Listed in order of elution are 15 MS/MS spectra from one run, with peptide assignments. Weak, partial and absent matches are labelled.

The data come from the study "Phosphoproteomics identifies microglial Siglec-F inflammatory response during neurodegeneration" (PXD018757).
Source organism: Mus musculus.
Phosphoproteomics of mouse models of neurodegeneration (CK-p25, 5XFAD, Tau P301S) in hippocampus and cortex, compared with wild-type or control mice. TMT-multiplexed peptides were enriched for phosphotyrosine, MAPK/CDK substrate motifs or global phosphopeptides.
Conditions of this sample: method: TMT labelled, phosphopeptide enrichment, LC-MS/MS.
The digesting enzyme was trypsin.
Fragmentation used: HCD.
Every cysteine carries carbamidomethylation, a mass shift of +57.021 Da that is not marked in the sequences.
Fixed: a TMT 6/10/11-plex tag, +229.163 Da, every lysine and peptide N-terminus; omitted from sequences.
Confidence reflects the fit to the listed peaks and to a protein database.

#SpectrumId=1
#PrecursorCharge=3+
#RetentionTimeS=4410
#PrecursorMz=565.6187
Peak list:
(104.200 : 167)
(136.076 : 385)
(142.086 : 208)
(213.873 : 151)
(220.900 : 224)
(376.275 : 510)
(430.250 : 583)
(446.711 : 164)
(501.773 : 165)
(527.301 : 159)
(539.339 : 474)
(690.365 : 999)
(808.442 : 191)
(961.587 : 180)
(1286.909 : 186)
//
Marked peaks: y1 +K 376.275; y2 +Y 539.339; b2 +AE 430.250; b3 +P 527.301; b4 +Y 690.365; y5-H3PO4 808.442; Y immonium 136.076
Call: AEPYVAS[Phospho]EYK
Reliability: 99%
Also possible: nothing close
Elemental formula: C69[13C]8H118N13[15N]2O25P
Precursor mass error: -1.6 ppm
Taxon: Mus musculus
Residues whose order the peaks leave open: A1-E2, V5-E8

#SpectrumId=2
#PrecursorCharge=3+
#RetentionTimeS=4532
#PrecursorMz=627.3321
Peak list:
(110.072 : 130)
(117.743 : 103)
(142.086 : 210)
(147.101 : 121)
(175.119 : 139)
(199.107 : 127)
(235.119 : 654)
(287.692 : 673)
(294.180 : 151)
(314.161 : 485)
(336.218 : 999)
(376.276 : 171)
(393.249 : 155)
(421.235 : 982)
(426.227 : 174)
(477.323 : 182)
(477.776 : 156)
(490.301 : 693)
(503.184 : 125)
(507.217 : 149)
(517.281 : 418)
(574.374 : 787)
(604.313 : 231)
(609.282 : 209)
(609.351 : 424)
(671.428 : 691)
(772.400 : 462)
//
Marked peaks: y1 +K 376.276; y2 +T 477.323; y3 +P 574.374; y3 2+ 287.692; y4 +P 671.428; y4 2+ 336.218; b3 +TAD 517.281; b4 +S 604.313; b6-H3PO4 772.400; internal PT 199.107
Call: TADSVS[Phospho]PLEPPTK
Reliability: 98%
Also possible: nothing close
Elemental formula: C74[13C]8H137N16[15N]2O29P
Precursor mass error: -0.0 ppm
Taxon: Mus musculus
Residues whose order the peaks leave open: T1-D3, V5-E9

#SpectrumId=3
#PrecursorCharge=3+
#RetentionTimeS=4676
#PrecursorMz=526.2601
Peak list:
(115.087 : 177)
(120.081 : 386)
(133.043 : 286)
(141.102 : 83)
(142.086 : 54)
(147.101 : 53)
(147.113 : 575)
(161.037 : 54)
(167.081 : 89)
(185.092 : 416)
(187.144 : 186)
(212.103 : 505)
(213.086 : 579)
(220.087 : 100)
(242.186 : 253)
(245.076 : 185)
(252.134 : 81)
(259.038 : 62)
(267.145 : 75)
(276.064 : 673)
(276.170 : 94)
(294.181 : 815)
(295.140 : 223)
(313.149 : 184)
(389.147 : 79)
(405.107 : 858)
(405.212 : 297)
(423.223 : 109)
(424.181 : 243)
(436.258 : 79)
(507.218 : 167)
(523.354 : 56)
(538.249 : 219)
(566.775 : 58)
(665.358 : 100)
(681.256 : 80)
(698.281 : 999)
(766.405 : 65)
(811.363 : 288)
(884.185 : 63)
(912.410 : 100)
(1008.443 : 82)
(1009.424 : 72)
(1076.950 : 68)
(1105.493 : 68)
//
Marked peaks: y4 665.358; y5 +T 766.405; b5 811.363; b6 +T 912.410; b2-H2O 507.218; b7-H2O 1009.424
Call: S[Phospho]QAQSTDSSK
Reliability: 40%
Also possible: SQAQS[Phospho]TDSSK - 15%
The fragments leave the site open.

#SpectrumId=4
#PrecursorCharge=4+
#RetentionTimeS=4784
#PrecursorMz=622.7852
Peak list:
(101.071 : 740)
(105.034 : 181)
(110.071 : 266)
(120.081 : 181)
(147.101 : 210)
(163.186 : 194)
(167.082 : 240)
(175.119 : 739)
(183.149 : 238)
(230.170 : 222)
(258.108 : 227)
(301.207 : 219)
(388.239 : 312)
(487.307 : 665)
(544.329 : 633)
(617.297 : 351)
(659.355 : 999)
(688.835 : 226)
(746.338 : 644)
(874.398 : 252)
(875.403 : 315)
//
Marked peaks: y1 +R 175.119; y5 617.297; y6 +E 746.338; y7 +Q 874.398; b1 +A 301.207; b2 +S 388.239; b3 +V 487.307; b4 +G 544.329; b5 +D 659.355; internal QE 258.108; Q immonium 101.071; F immonium 120.081; cleaved tag 230.170
Call: ASVGDSSQEFS[Phospho]PIQEAQQDR
Reliability: 55%
Also possible: ASVGDSS[Phospho]QEFSPIQEAQQDR - 20%; ASVGDS[Phospho]SQEFSPIQEAQQDR - 15%
The fragments leave the site open.
Taxon: Mus musculus

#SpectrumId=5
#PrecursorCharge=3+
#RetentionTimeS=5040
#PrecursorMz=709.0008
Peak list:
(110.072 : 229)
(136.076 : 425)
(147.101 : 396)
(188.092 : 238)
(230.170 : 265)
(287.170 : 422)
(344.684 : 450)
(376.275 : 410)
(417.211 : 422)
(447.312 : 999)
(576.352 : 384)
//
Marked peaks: y1 +K 376.275; y2 +A 447.312; y3 +E 576.352; b5-H3PO4 2+ 417.211; H immonium 110.072; Y immonium 136.076; cleaved tag 230.170
Call: FSHS[Phospho]YLSDSDTEAK
Reliability: 35%
Also possible: FS[Phospho]HSYLSDSDTEAK - 20%; FSHSYLS[Phospho]DSDTEAK - 10%; FSHSYLSDS[Phospho]DTEAK - 10%
The fragments leave the site open.

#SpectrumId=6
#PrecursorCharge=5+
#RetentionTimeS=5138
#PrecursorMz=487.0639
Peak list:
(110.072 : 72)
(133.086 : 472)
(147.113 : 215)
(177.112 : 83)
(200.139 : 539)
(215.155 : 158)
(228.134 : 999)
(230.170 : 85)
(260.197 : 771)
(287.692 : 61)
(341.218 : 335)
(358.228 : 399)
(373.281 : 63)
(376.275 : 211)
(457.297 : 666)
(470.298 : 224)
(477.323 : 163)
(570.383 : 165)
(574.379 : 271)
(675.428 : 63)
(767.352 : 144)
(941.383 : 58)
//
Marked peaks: y1 +K 376.275; y2 +T 477.323; y3 +P 574.379; y3 2+ 287.692; y4 +T 675.428; b1 +Q 358.228; b2 +V 457.297; b3 +L 570.383; H immonium 110.072; cleaved tag 230.170
Call: QVLPSGASHFT[Phospho]PPQTPTK
Reliability: 50%
Also possible: QVLPSGAS[Phospho]HFTPPQTPTK - 15%; QVLPS[Phospho]GASHFTPPQTPTK - 10%; QVLPSGASHFTPPQT[Phospho]PTK - 10%
The fragments leave the site open.
Taxon: Mus musculus

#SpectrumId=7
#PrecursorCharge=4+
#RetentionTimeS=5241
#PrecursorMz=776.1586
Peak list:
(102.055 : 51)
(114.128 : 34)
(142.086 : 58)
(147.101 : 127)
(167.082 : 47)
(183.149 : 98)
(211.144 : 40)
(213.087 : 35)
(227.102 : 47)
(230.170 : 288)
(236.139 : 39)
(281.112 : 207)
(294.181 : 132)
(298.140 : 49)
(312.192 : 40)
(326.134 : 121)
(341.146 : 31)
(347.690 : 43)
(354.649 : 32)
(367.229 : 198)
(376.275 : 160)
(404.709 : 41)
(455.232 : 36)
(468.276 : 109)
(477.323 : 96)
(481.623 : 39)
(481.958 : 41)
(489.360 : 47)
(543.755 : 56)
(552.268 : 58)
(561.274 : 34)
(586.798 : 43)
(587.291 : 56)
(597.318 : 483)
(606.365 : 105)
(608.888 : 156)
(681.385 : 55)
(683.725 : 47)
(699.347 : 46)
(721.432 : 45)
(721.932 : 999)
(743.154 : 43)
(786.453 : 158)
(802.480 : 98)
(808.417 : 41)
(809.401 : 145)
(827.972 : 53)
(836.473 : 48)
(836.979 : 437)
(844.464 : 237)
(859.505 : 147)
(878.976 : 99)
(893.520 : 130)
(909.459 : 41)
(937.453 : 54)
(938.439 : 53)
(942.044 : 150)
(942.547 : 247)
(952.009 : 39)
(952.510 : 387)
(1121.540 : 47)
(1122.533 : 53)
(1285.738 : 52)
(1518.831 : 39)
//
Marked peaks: y1 +K 376.275; y2 +T 477.323; y3 +E 606.365; y5 +PV 802.480; y6 +G 859.505; y7 2+ +K 608.888; y9 2+ +PE 721.932; y9 3+ 481.623; y10 2+ +E 786.453; y11 2+ +T 836.979; y12 2+ +L 893.520; y13 2+ +P 942.044; b1 +H 367.229; b2 +T 468.276; b3 +E 597.318; b4 2+ +P 347.690; b5 +N 808.417; b5 2+ 404.709; b6 +E 937.453; y11-H2O 2+ 827.972; b8-H3PO4 1121.540; b8-H3PO4 2+ 561.274; a6 909.459; internal PL-CO 183.149; internal PL 211.144; internal EP 227.102; internal PLT-H2O 294.181; internal PLT 312.192; internal EPN 341.146; E immonium 102.055; cleaved tag 230.170; y9 3+ isotope 481.958; y13 2+ isotope 942.547; b8-H3PO4 isotope 1122.533
Call: HTEPNETT[Phospho]PLTEPEKGPVETK
Reliability: 60%
Also possible: HTEPNET[Phospho]TPLTEPEKGPVETK - 35%
The fragments leave the site open.
Taxon: Mus musculus

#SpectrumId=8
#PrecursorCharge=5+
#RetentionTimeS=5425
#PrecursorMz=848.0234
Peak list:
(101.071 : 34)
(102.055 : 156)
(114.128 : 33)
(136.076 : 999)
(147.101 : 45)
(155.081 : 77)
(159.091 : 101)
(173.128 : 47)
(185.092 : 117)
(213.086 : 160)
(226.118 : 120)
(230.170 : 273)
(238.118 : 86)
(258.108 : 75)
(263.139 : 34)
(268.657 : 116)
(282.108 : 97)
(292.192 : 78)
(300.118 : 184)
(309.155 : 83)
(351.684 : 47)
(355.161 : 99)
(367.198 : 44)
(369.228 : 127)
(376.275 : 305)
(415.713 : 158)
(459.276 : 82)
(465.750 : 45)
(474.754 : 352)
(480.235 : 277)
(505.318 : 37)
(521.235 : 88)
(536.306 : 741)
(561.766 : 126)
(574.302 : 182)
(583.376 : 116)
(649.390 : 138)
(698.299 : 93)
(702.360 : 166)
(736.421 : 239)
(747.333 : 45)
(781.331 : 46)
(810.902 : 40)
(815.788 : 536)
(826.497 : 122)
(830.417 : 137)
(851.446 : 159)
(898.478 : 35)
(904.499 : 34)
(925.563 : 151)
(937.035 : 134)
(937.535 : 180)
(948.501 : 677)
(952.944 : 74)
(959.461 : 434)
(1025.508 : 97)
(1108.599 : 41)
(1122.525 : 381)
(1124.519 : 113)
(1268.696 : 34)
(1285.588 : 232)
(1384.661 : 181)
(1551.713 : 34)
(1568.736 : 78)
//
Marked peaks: y1 +K 376.275; y2 +C 536.306; y2 2+ 268.657; y3 +L 649.390; y4 +S 736.421; y5 +D 851.446; y6 +P 948.501; y6 2+ 474.754; y13 2+ 937.035; y16 2+ +VED 1108.599; b2 +TQ 459.276; b3 +D 574.302; b4 +Q 702.360; b5 +Q 830.417; b6 +E 959.461; b7 +Y 1122.525; b8 +Y 1285.588; b9 +V 1384.661; y6-H2O 2+ 465.750; b11-H3PO4 1568.736; internal PG 155.081; internal DP-CO 185.092; internal DP 213.086; internal PQ 226.118; internal QE 258.108; internal YV 263.139; internal PDS-H2O 282.108; internal PDS 300.118; internal PGAE 355.161; internal PQK 583.376; internal PQKATA 826.497; Q immonium 101.071; E immonium 102.055; Y immonium 136.076; cleaved tag 230.170; y13 2+ isotope 937.535
Call: TQDQQEYYVTT[Phospho]PGAEVEDPQKATAVPDSLCK
Reliability: 80%
Also possible: TQDQQEYYVT[Phospho]TPGAEVEDPQKATAVPDSLCK - 15%
The fragments leave the site open.
Taxon: Mus musculus

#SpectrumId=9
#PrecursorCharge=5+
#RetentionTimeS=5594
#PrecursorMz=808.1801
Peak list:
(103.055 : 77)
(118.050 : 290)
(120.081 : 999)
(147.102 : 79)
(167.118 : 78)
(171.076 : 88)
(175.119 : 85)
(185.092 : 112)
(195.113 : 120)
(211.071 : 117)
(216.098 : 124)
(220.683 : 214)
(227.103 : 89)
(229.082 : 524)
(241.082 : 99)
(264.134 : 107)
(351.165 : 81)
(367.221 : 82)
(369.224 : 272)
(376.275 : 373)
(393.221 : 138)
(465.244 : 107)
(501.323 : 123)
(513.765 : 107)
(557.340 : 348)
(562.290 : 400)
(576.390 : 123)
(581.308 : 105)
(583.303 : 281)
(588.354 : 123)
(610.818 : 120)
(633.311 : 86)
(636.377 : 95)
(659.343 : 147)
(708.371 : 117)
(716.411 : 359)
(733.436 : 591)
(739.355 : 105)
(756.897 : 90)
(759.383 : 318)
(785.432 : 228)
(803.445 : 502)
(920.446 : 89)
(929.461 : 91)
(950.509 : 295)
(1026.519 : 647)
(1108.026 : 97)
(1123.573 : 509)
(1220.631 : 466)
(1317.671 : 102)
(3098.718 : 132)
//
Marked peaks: y1 +R 175.119; y5 557.340; y8 +NEE 929.461; y9 +P 1026.519; y9 2+ 513.765; y10 +P 1123.573; y10 2+ 562.290; y11 +P 1220.631; y11 2+ 610.818; y12 +P 1317.671; y12 2+ 659.343; b3 +TLG 501.323; b4 +S 588.354; b5 +Q 716.411; b6 +S 803.445; b7 +F 950.509; b6-H2O 785.432; internal PP-CO 167.118; internal PS 185.092; internal PP 195.113; internal SQ 216.098; internal EP 227.103; F immonium 120.081
Call: TLGSQSFNTSDSTMLT[Phospho]PPSS[Phospho]PPPPPPPNEEPATLR
Reliability: 20%
Also possible: TLGSQSFNTSDS[Phospho]TMLTPPSS[Phospho]PPPPPPPNEEPATLR - 10%; TLGSQSFNTS[Phospho]DSTMLTPPSS[Phospho]PPPPPPPNEEPATLR - 10%; TLGSQSFNTSDSTMLTPPS[Phospho]S[Phospho]PPPPPPPNEEPATLR - 10%
The fragments leave the site open.

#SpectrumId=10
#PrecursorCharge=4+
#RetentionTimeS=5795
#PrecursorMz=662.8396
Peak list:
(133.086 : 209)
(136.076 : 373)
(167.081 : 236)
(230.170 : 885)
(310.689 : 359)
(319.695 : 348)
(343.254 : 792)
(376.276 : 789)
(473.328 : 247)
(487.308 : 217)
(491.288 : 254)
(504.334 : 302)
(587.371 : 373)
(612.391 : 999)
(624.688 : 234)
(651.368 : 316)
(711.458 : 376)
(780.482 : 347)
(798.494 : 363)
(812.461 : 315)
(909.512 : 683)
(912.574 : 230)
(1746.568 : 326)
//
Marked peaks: y1 +K 376.276; y2 +Q 504.334; y3 +M[Oxidation] 651.368; b1 +L 343.254; b4 +PTA 612.391; b5 +V 711.458; b6 +S 798.494; y2-NH3 487.308; y3-CH4SO 587.371; b6-H2O 780.482; Y immonium 136.076; cleaved tag 230.170
Call: LPTAVSLYS[Phospho]PTDEQSVM[Oxidation]QK
Reliability: 60%
Also possible: LPTAVSLYSPTDEQS[Phospho]VM[Oxidation]QK - 15%; LPTAVSLY[Phospho]SPTDEQSVM[Oxidation]QK - 5%; LPTAVSLYSPT[Phospho]DEQSVM[Oxidation]QK - 5%
The fragments leave the site open.
Taxon: Mus musculus

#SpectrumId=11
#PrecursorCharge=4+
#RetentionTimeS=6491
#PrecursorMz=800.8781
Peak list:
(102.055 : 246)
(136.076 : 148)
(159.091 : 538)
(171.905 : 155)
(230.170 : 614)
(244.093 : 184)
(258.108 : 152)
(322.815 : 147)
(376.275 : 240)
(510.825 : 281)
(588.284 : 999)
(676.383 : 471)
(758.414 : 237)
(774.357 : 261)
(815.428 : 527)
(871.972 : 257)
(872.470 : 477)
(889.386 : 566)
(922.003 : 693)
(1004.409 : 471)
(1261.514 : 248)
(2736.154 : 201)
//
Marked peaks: y1 +K 376.275; y5 2+ 510.825; b4 588.284; b5 +W 774.357; b6 +D 889.386; b7 +D 1004.409; b9 +QE 1261.514; y8-H3PO4 2+ 676.383; y10-H3PO4 2+ 815.428; y11-H3PO4 2+ 871.972; b19-H2O 2736.154; internal DQ 244.093; internal QE 258.108; E immonium 102.055; Y immonium 136.076; W immonium 159.091; cleaved tag 230.170; y11-H3PO4 2+ isotope 872.470
Call: ADGDWDDQEVLDYFS[Phospho]DKESAK
Reliability: 90%
Also possible: ADGDWDDQEVLDYFSDKES[Phospho]AK - 5%
The fragments leave the site open.
Elemental formula: C129[13C]12H210N28[15N]3O51P
Precursor mass error: -0.3 ppm
Taxon: Mus musculus
Residues whose order the peaks leave open: A1-D4, Q8-E9, V10-D16, K17-A20

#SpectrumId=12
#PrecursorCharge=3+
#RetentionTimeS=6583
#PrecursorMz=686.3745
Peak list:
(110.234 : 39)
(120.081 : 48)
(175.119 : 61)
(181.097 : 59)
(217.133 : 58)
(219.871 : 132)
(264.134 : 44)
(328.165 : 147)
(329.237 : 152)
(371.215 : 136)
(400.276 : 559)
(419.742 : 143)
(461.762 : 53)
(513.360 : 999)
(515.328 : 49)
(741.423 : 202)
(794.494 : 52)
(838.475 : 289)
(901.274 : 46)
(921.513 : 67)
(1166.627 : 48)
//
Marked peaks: y1 +R 175.119; y4 +LNL 515.328; y6 +PE 741.423; y6 2+ 371.215; y7 +P 838.475; y7 2+ 419.742; b1 +V 329.237; b2 +A 400.276; b3 +I 513.360; b6 +PPS 794.494; y8-H3PO4 921.513; F immonium 120.081
Call: VAIPPSPFT[Phospho]PPELNLR
Reliability: 95%
Also possible: nothing close
Elemental formula: C90[13C]4H151N21[15N]O27P
Precursor mass error: +2.7 ppm
Taxon: Mus musculus
Residues whose order the peaks leave open: P4-S6, P7-T9, P11-E12, L13-L15

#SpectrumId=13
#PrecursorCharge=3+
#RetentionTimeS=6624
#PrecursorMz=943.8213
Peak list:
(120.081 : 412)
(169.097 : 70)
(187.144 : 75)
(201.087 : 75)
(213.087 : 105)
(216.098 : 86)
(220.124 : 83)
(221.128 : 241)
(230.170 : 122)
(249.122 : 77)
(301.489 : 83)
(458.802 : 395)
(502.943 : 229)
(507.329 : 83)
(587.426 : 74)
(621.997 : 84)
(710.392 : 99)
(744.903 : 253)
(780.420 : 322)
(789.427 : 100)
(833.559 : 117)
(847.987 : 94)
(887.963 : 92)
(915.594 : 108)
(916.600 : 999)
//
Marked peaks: b1 +K 587.426; b3 +VF 833.559; b8 2+ 710.392; b10 2+ +SA 789.427; b4-H3PO4 916.600; b4-H3PO4 2+ 458.802; b5-H3PO4 2+ 507.329; b9-H2O 2+ 744.903; b10-H2O 2+ 780.420; b12-H3PO4 2+ 847.987; b12-H2O 2+ 887.963; internal AE 201.087; internal SQ 216.098; internal TF-CO 221.128; internal TF 249.122; F immonium 120.081; cleaved tag 230.170
Call: KVFT[Phospho]PPPNSASQAGDAETLTFI
Reliability: 90%
Also possible: nothing close
Elemental formula: C119[13C]8H200N27[15N]2O41P
Precursor mass error: +0.6 ppm
Taxon: Mus musculus
Residues whose order the peaks leave open: V2-F3, T4-N8, S9-A10, S11-I22

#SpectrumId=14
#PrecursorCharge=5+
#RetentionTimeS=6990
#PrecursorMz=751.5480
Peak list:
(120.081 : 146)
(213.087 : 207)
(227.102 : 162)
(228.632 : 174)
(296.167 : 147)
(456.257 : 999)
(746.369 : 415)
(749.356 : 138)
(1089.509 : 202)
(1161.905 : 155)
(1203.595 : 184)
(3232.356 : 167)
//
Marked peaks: y4 456.257; y4 2+ 228.632; b4 746.369; b7 +VED 1089.509; internal PD 213.087; internal PE 227.102; F immonium 120.081
Call: LQCDVEDIITPEPETS[Phospho]PPFPDLSS[Phospho]QLPPSR
Reliability: 10%
Also possible: LQCDVEDIIT[Phospho]PEPETS[Phospho]PPFPDLSSQLPPSR - 10%; LQCDVEDIITPEPETS[Phospho]PPFPDLS[Phospho]SQLPPSR - 10%; LQCDVEDIIT[Phospho]PEPETSPPFPDLSS[Phospho]QLPPSR - 10%
The fragments leave the site open.

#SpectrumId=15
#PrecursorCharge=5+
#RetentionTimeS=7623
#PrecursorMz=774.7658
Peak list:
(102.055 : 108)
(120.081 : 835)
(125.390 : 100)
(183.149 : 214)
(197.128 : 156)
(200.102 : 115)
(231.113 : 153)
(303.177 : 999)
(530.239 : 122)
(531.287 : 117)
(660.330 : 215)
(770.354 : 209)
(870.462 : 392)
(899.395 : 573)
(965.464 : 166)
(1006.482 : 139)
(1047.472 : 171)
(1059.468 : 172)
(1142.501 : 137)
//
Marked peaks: y2 +QR 303.177; y4 +LD 531.287; y5 +E 660.330; y7 +PL 870.462; b4 770.354; b5 +E 899.395; y17-H3PO4 2+ 1006.482; internal AQ 200.102; E immonium 102.055; F immonium 120.081
Call: YFDDEFTAQSITIT[Phospho]PPDRYDSLDPLELDQR
Reliability: 25%
Also possible: YFDDEFTAQSITITPPDRYDS[Phospho]LDPLELDQR - 25%
The fragments leave the site open.